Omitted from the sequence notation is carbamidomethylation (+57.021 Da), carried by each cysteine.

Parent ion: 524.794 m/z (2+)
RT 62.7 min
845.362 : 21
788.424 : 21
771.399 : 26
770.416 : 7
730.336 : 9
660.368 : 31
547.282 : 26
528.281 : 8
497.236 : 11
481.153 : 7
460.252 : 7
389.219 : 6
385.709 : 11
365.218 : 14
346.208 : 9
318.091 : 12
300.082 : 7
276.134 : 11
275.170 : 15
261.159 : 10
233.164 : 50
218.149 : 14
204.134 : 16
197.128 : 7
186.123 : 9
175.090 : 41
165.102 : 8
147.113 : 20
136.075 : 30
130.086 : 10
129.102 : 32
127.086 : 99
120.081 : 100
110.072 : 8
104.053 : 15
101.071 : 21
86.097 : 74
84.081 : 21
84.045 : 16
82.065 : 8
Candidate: LFQLSNAAGK
Match confidence: 99%
Also possible: -
PTMs: none
Chemical formula: C47H77N13O14
Bond coverage: 8 of 9
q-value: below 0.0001
Protein's organism: Mytilus edulis
Measured neutral mass: 1047.573 Da
Stretches of unproven order: L1-F2
Assigned peaks: [(84.05, "Q-17 immonium"), (84.08, "K-17 immonium"), (86.10, "L/I immonium"), (101.07, "Q immonium"), (120.08, "F immonium"), (129.10, "y1-18"), (130.09, "y1-17"), (147.11, "y1"), (186.12, "y2-18"), (204.13, "y2"), (233.16, "a2"), (261.16, "b2"), (275.17, "y3"), (276.13, "int. FQ"), (346.21, "y4"), (385.71, "y8-18^2+"), (389.22, "b3"), (460.25, "y5"), (547.28, "y6"), (660.37, "y7"), (770.42, "y8-18"), (771.40, "y8-17"), (788.42, "y8")]

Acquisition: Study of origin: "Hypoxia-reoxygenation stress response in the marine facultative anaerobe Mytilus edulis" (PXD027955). Sample organism: Mytilus edulis. Recorded for this sample: material: digestive gland mitochondria; extract: phosphoprotein enrichment; treatment: hypoxia-reoxygenation (10 min anoxia, 15 min reoxygenation). Proteins were subjected to digestion with trypsin. Instrument for these spectra: Q Exactive.